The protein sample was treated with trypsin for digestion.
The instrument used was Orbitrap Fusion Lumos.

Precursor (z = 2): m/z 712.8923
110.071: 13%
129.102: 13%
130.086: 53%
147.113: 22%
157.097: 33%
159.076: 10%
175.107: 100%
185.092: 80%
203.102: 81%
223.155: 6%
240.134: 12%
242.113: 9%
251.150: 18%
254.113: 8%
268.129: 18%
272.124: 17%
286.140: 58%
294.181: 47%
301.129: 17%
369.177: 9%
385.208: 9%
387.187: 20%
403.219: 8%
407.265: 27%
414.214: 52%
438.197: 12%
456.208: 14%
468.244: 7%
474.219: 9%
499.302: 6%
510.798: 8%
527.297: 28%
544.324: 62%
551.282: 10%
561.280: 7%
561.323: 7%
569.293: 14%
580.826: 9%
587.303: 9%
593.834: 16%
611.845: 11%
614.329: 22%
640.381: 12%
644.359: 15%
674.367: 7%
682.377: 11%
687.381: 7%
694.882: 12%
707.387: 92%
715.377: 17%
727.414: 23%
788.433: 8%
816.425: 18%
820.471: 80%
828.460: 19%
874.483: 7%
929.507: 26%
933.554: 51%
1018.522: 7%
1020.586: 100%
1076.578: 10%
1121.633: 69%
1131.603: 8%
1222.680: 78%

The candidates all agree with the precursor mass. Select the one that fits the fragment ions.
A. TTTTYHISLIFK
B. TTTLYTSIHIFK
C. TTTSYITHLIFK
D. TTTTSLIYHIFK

(D)
Ion matches (b and y): 12 for A, 11 for B, 10 for C and 16 for D.

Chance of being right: 99%
Marked peaks: 147.113 y1, 294.181 y2, 407.265 y3, 544.324 y4, 707.387 y5, 820.471 y6, 933.554 y7, 1020.586 y8, 510.798 y8(2+), 1121.633 y9, 561.323 y9(2+), 1222.680 y10, 611.845 y10(2+), 203.102 b2, 1018.522 b9, 1131.603 b10, 129.102 y1-H2O, 130.086 y1-NH3, 527.297 y4-NH3, 185.092 b2-H2O, 286.140 b3-H2O, 387.187 b4-H2O, 474.219 b5-H2O, 587.303 b6-H2O, 175.107 a2, 223.155 int(HI-CO), 251.150 int(HI), 301.129 int(YH), 403.219 int(TTSL), 414.214 int(IYH), 561.280 int(YHIF), 110.071 H immonium